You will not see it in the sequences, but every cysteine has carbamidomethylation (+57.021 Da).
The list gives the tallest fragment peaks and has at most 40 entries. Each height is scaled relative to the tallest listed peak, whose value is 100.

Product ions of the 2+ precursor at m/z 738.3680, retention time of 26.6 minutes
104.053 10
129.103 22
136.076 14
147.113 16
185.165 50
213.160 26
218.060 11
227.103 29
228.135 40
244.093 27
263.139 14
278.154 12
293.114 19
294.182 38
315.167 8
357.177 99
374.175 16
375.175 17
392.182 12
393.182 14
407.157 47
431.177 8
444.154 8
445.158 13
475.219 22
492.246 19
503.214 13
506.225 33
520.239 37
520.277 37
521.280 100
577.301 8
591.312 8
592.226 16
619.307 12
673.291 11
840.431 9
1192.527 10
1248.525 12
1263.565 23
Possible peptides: {"IVAGDSNNQAIDMK": "90%"}
Explained intensity: 20% | Protein: Golgin subfamily A member 4-like isoform X1 (LOC116302960, A0A6P8IP34) | Position in protein: 1762-1775 | Precursor neutral mass: 1474.721 Da
Peak assignments:
* 104.05 = immonium M
* 129.10 = y1-H2O
* 147.11 = y1
* 185.17 = a2
* 213.16 = b2
* 278.15 = y2
* 393.18 = y3
* 577.30 = y5
* 1192.53 = y11
* 1263.57 = y12

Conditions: The sample is from Actinia fragacea. Sample details: extract: SDT buffer protein extract, trypsin digest. Proteins were cut into peptides with trypsin. Mass spectrometer: Q Exactive HF. Fragmentation method: HCD.